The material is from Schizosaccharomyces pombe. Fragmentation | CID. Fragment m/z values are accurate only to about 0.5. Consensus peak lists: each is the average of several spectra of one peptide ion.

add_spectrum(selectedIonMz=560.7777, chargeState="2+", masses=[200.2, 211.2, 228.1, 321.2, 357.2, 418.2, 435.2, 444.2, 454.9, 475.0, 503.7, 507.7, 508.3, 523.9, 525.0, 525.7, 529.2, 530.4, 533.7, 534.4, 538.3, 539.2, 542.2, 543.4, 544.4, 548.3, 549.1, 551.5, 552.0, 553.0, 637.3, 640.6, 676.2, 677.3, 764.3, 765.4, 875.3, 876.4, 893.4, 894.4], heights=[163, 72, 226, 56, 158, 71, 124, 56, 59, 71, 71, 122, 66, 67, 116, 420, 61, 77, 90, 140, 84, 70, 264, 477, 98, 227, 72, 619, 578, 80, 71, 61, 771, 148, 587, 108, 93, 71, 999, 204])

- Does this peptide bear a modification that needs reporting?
  No, nothing to report.

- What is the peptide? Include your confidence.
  {"NLESELNSSK": 0.99}

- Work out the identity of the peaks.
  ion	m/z
a2	200.2
b2-NH3	211.2
b2	228.1
y3	321.2
b3	357.2
y4-NH3	418.2
y4	435.2
b4	444.2
y9++	503.7
y5-H2O	530.4
y5	548.3
p-H2O++	551.5
y6	677.3
y7	764.3
y7 isotope	765.4
y8-H2O	875.3
y8	893.4
y8 isotope	894.4

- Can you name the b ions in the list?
  b2, b3 and b4.

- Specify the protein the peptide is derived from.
  Nucleoporin alm1 (alm1, Q9UTK5), residues 591 to 600.

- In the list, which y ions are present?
  y3, y4, y5, y6, y7, y8 and y9.

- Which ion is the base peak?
  The signal at m/z 893.4 corresponds to y8, namely the last 8 residues (ESELNSSK), charge 1+.